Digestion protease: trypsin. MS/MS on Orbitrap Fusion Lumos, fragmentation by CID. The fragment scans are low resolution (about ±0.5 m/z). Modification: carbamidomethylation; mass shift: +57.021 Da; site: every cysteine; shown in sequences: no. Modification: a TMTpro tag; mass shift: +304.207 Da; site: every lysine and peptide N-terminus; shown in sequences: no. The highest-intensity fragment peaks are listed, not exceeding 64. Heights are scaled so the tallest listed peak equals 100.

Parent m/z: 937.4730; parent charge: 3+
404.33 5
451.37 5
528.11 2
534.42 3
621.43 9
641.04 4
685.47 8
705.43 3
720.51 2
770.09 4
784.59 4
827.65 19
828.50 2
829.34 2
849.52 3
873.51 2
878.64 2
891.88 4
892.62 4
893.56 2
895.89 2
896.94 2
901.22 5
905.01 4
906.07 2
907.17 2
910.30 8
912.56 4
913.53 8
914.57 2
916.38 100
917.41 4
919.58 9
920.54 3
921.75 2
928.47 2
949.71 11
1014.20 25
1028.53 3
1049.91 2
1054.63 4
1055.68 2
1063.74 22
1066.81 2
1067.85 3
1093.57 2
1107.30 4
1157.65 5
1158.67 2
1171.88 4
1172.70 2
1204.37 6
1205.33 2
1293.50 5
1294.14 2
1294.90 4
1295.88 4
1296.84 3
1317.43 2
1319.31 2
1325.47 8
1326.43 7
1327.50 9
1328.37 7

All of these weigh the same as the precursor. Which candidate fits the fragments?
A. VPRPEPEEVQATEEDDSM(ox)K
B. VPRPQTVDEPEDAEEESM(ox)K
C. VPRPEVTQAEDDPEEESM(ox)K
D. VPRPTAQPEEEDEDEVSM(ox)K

Best fit: D
Matching the b and y ions to the spectrum gives 8 for A, 9 for B, 8 for C and 20 for D.

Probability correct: 99%
Fragment matches: {"b(1)": 404.33, "y(1)": 451.37, "b(9)^2": 641.04, "y(3)": 685.47, "b(10)^2": 705.43, "b(11)^2": 770.09, "y(4)": 784.59, "b(12)^2": 827.65, "y(5)": 913.53, "y(5) M+1": 914.57, "b(14)^2": 949.71, "b(15)^2": 1014.20, "y(6)": 1028.53, "b(7)": 1054.63, "b(7) M+1": 1055.68, "b(16)^2": 1063.74, "y(7)": 1157.65, "y(7) M+1": 1158.67}